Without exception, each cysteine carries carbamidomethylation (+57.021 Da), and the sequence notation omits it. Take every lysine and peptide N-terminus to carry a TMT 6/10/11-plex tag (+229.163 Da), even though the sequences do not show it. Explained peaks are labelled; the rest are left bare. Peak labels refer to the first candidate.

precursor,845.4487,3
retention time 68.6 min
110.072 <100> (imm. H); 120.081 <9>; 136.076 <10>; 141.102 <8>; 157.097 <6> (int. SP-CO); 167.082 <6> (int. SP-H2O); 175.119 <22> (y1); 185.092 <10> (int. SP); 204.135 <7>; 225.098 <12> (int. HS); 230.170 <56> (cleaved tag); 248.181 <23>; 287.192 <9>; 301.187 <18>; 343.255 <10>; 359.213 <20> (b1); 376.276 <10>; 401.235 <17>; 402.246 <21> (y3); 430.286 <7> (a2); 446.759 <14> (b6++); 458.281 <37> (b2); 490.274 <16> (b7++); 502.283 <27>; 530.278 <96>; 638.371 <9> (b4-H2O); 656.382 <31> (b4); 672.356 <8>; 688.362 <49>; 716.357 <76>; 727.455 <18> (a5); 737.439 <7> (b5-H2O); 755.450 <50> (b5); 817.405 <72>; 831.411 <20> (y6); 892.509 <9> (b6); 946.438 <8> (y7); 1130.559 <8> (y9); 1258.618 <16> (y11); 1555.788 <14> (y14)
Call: EVPTVHSPSLGAALDQWDINR - firm, 99%
Modified residues: only the fixed ones
Mass error: +4.5 ppm
Backbone bonds with an ion: 12 of 20
Protein match: Dihydroxy-acid dehydratase (ilvD, Q31QL1)
Observed mass: 2533.324 Da
Order taken from the database: P3-T4, P8-L10, G11-A12, A13-L14, Q16-D18, I19-N20

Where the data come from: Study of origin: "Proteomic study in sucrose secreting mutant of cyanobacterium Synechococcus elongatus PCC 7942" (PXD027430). The sample originates from Synechococcus elongatus PCC 7942 = FACHB-805. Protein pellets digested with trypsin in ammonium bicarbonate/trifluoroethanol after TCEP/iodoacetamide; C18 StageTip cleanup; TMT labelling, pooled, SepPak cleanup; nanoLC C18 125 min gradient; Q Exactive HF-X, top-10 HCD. Sample conditions: strain: PCC 7942. Proteolysis: trypsin.